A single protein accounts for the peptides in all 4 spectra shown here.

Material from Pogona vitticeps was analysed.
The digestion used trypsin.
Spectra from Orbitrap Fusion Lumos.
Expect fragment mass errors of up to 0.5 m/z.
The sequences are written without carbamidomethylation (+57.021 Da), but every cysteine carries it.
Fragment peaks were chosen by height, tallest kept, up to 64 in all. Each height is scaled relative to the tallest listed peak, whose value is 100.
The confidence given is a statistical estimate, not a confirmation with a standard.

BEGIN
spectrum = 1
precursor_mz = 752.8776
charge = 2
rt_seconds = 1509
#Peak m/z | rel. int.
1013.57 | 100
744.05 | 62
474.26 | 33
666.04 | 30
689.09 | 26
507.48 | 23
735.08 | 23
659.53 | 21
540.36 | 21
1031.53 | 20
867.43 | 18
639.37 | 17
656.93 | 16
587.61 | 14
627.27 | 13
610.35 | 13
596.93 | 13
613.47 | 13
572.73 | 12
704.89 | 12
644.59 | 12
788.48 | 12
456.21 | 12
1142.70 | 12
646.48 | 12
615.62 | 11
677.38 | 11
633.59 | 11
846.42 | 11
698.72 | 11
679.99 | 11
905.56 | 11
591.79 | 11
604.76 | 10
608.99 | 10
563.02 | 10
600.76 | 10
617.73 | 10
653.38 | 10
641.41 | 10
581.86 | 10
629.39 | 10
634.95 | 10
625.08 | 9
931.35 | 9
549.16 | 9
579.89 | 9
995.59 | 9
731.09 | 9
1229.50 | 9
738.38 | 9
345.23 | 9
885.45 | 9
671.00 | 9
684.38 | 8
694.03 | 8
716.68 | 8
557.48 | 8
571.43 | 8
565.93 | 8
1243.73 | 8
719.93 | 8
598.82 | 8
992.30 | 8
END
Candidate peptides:
1. SSSTEPKEGKPTEK: 0.99
Ions assigned: b4-H2O at 345.23, y4 at 474.26, y9++ or b10-H2O++ at 507.48, y6-H2O at 641.41, y6 at 659.53, y12++ at 666.04, precursor-H2O++ at 744.05, y7 at 788.48, b8 at 846.42, b9-H2O at 885.45, y9-H2O at 995.59, y9 at 1013.57, b10 at 1031.53, y10 at 1142.70, y11 at 1243.73

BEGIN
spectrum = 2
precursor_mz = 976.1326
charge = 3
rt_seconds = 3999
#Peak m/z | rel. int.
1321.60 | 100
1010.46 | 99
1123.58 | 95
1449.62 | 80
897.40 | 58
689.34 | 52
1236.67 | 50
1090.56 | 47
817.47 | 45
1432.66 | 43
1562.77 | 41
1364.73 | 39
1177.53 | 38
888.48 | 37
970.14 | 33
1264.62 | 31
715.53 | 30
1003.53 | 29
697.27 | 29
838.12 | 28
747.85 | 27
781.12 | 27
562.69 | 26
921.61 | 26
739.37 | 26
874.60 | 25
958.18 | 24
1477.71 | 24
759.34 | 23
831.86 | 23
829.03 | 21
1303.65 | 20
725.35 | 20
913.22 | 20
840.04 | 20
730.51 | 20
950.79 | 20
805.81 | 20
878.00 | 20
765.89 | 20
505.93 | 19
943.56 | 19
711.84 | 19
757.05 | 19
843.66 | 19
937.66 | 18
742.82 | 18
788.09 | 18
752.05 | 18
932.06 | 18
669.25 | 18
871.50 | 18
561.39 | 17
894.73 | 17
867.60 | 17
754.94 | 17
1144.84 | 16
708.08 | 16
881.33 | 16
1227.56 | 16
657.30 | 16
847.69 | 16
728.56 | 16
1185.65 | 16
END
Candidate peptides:
1. SHEDEVAELLLQIQGSSSDAQGAWEAR: 0.99
Ions assigned: b9++ at 505.93, y4 at 561.39, y6 at 689.34, b6 at 697.27, y14++ at 725.35, b13-H2O++ at 730.51, b13++ at 739.37, y7 at 817.47, b15++ at 831.86, y8-NH3 at 871.50, y8 at 888.48, b8 at 897.40, precursor-H2O+++ at 970.14, y9 at 1003.53, b9 at 1010.46, y10 at 1090.56, b10 at 1123.58, y11 at 1177.53, b11 at 1236.67, y12 at 1264.62, y13-H2O at 1303.65, y13 at 1321.60, b12 at 1364.73, y14 at 1449.62, b13 at 1477.71, y15 at 1562.77

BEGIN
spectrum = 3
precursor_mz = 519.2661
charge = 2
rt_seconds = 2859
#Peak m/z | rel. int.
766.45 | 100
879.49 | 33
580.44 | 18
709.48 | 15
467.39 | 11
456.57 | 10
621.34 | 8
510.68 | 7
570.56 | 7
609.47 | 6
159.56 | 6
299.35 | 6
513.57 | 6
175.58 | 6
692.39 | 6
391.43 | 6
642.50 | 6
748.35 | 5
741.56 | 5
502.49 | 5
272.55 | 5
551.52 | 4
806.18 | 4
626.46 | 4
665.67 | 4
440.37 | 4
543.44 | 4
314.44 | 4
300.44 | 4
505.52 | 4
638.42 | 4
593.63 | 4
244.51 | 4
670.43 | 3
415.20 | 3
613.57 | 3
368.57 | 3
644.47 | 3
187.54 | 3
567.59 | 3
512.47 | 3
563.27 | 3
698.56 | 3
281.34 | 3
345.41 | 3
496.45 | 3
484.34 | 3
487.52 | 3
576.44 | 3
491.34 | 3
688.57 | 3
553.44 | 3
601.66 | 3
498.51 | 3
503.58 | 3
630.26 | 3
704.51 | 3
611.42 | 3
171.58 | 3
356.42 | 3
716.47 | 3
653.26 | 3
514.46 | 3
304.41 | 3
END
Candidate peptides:
1. SAIGELYER: 0.99
Ions assigned: y2 at 304.41, y3 at 467.39, b6-H2O at 553.44, y4 at 580.44, y5 at 709.48, b7-H2O at 716.47, y6 at 766.45, y7 at 879.49

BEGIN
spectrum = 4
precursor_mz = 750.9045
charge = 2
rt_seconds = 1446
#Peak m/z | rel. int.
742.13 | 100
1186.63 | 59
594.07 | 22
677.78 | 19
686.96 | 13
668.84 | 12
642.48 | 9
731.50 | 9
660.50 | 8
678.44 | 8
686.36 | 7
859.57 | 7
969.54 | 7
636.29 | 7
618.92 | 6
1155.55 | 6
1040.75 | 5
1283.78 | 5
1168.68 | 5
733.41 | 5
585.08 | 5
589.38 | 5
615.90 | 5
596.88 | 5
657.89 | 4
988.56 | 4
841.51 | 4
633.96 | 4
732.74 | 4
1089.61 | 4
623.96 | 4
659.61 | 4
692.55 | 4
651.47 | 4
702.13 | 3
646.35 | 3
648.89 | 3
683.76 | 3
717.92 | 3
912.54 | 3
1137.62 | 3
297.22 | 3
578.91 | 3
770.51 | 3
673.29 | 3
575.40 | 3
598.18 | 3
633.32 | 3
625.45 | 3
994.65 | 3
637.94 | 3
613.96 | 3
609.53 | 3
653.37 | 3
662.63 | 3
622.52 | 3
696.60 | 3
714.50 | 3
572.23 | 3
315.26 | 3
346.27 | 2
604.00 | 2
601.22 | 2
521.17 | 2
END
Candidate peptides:
1. EGKPTEKAAGGEKAK: 0.99
Ions assigned: b3-H2O at 297.22, b3 at 315.26, y3 at 346.27, y6 at 589.38, y12++ at 594.07, b6-NH3 at 625.45, y7 at 660.50, b14-H2O++ at 668.84, y14-H2O++ or b14++ at 677.78, y8-NH3 at 714.50, y8 at 731.50, precursor-H2O++ at 742.13, b7 at 770.51, y9 at 859.57, b9 at 912.54, b10 at 969.54, y10 at 988.56, y11 at 1089.61, b12-H2O at 1137.62, b12 at 1155.55, y12-H2O at 1168.68, y12 at 1186.63, b13 at 1283.78

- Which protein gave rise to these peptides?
  Neurofilament heavy polypeptide (NEFH, A0A6J0UED7).

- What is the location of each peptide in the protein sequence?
  SAIGELYER (143-151), SHEDEVAELLLQIQGSSSDAQGAWEAR (236-262), SSSTEPKEGKPTEK (900-913), EGKPTEKAAGGEKAK (907-921).

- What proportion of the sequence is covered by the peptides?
  58/925 residues (6%).